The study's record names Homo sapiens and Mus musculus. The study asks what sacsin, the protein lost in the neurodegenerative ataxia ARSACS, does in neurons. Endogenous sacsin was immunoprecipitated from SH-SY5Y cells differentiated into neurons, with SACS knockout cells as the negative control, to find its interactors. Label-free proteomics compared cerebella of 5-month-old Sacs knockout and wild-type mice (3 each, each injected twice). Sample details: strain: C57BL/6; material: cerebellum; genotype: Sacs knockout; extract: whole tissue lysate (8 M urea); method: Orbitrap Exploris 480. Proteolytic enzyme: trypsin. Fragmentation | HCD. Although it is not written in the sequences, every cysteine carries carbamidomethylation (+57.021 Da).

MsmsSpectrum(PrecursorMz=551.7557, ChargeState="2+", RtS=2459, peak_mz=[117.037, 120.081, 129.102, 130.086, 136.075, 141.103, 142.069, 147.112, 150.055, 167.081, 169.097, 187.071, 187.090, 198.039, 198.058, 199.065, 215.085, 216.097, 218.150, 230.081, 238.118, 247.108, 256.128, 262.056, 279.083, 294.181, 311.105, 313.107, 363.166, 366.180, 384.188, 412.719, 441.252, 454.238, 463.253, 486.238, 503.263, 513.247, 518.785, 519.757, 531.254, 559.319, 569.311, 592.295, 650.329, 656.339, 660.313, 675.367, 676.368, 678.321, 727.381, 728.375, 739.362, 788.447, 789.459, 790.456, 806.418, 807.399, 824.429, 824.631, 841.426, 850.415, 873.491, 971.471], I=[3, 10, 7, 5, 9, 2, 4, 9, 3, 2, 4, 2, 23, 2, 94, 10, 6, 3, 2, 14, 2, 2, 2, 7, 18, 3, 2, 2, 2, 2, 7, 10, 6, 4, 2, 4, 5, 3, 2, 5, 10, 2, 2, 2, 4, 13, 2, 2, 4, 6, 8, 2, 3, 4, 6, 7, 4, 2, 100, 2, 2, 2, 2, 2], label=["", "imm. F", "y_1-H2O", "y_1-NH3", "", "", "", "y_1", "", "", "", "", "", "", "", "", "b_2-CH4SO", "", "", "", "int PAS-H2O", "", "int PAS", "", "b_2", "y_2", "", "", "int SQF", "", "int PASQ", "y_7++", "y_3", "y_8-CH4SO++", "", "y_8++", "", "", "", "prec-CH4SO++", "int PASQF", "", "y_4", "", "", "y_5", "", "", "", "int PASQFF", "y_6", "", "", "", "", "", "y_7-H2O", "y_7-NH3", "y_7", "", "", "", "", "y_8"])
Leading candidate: MM[Oxidation]PASQFFK 98%
Molecular formula: C50H75N11O13S2
Precursor error: -1.7 ppm
Matched intensity: 50%
Bond coverage: 8 of 8
From protein: Cytosolic 10-formyltetrahydrofolate dehydrogenase (Aldh1l1, Q8R0Y6)
Position in protein: 299-307
Measured neutral mass: 1101.497 Da